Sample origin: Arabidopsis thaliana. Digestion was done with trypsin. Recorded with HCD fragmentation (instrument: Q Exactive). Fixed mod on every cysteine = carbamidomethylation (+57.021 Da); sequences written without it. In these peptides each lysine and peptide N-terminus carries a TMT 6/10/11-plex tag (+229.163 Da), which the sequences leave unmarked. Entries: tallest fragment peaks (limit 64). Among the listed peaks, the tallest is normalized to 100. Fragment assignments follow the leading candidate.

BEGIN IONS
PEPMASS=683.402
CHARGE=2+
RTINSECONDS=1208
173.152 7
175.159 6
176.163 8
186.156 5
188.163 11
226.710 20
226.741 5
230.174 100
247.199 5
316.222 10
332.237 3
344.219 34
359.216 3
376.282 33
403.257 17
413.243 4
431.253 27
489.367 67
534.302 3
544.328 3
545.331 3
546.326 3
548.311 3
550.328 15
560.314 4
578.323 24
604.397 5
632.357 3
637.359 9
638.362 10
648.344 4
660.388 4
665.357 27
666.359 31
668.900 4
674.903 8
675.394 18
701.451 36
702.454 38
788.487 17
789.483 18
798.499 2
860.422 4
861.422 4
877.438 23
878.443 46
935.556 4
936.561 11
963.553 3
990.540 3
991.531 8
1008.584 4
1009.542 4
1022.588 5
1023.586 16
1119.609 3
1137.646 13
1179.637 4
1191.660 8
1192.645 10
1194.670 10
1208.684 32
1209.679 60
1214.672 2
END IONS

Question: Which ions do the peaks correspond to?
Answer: cleaved tag = 230.174; y2 = 489.367; y4 = 701.451; b1 = 344.219; y1 = 376.282; b2 = 431.253; b4 = 665.357; b3 = 578.323; b6 = 877.438; a2 = 403.257; y5 = 788.487; a3 = 550.328; a1 = 316.222; a4 = 637.359; y3 = 604.397; y7 = 1022.588; y6 = 935.556; b2-H2O = 413.243; b3-H2O = 560.314

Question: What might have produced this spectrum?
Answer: NSFSPDLK
Posterior probability: 0.99

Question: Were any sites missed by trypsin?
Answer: Count: 0.

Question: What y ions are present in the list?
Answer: y1, y2, y3, y4, y5, y6 and y7.

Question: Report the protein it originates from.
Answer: 29 kDa ribonucleoprotein, chloroplastic (CP29A, Q43349), residues 93 to 100 (other genes whose proteins hold it: 2).